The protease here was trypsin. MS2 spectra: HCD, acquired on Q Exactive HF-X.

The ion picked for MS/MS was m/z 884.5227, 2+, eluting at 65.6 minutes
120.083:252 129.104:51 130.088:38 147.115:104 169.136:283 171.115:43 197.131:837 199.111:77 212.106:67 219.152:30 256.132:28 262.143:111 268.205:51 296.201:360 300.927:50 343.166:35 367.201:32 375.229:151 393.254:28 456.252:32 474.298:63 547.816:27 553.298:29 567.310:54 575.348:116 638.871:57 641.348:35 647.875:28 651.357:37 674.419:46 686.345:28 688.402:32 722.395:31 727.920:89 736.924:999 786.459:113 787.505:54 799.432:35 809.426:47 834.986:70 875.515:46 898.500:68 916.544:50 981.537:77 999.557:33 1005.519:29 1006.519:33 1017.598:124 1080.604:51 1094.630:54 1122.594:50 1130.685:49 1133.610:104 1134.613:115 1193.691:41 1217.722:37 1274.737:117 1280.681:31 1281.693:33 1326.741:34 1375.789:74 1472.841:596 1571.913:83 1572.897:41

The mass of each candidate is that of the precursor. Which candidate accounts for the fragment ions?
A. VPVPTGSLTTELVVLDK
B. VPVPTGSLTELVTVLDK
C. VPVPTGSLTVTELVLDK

B fits best.

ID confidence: very high, 99%
Annotation: 129.10 y1-H2O, 130.09 y1-NH3, 147.12 y1, 169.14 a2, 171.12 internal PT-CO, 197.13 b2, 199.11 internal PT, 256.13 internal PTG, 262.14 y2, 268.21 a3, 296.20 b3, 343.17 internal PTGS, 375.23 y3, 393.25 b4, 456.25 internal PTGSL, 474.30 y4, 575.35 y5, 674.42 y6, 688.40 y13²⁺, 727.92 y14-H2O²⁺, 736.92 y14²⁺, 786.46 y15²⁺, 787.51 y7, 834.99 y16²⁺, 875.52 p-H2O²⁺, 916.54 y8, 981.54 b10, 1017.60 y9, 1094.63 b11, 1130.69 y10, 1193.69 b12, 1217.72 y11, 1274.74 y12, 1375.79 y13, 1472.84 y14, 1571.91 y15